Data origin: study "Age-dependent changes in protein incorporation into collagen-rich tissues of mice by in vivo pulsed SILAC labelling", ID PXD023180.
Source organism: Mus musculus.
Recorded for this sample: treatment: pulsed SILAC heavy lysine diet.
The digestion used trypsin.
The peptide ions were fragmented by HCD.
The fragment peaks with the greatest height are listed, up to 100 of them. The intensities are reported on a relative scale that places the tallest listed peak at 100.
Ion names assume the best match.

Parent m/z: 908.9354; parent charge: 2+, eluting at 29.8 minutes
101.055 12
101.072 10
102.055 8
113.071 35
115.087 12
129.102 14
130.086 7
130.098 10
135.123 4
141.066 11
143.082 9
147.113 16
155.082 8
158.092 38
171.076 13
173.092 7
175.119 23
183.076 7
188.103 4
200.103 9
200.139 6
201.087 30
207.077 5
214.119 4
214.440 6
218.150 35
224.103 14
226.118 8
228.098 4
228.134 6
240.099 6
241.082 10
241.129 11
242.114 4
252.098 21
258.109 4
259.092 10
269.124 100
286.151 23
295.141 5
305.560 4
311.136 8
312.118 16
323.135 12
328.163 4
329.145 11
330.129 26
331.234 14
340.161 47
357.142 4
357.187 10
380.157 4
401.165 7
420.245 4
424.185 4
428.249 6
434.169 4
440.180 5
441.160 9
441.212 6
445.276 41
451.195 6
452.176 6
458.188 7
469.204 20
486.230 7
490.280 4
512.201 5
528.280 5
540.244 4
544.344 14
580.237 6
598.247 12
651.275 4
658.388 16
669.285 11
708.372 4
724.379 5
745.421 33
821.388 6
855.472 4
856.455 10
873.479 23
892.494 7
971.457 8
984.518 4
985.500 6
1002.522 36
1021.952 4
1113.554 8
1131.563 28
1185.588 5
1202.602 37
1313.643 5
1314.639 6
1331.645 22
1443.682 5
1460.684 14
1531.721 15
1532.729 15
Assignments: y1 +K (147.11); y2 +A (218.15); y3 +L (331.23); y4 +N (445.28); y5 +V (544.34); y6 +N (658.39); y7 +S (745.42); y8 +Q (873.48); y9 +E (1002.52); y10 +E (1131.56); y11 +A (1202.60); y12 +E (1331.65); y13 +E (1460.68); y14 +A (1531.72); b2 +R(cit)Q (286.15); b3 +A (357.19); b4 +E (486.23); y1-H2O (129.10); y1-NH3 (130.09); y2-H2O (200.14); y4-NH3 (428.25); y8-H2O (855.47); y8-NH3 (856.46); y9-H2O (984.52); y9-NH3 (985.50); y10-H2O (1113.55); y12-H2O (1313.64); y15-H2O++ (821.39); b2-NH3 (269.12); b3-NH3 (340.16); b4-NH3 (469.20); b5-NH3 (598.25); b6-NH3 (669.29); a1 (130.10); int(AE-CO) (173.09); int(AE-H2O) (183.08); int(QA) (200.10); int(AE) (201.09); int(NV) (214.12); int(NL) (228.13); int(EQ-H2O) (240.10); int(EE-H2O) (241.08); int(EQ) (258.11); int(EE) (259.09); int(QAE-H2O) (311.14); int(AEE-H2O) (312.12); int(NVN) (328.16); int(QAE) (329.15); int(AEE) (330.13); int(AEEA) (401.17); int(QAEE) (458.19); Q immonium (101.07); E immonium (102.06); y12-H2O isotope (1314.64); y14 isotope (1532.73)
Best candidate: R(cit)QAEEAEEQSNVNLAK (high, 90%)
Modifications: citrullination on R1
Error: -2.0 ppm
Explained intensity: 70%
Bonds covered: 14 of 15
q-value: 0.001
Neutral mass: 1815.856 Da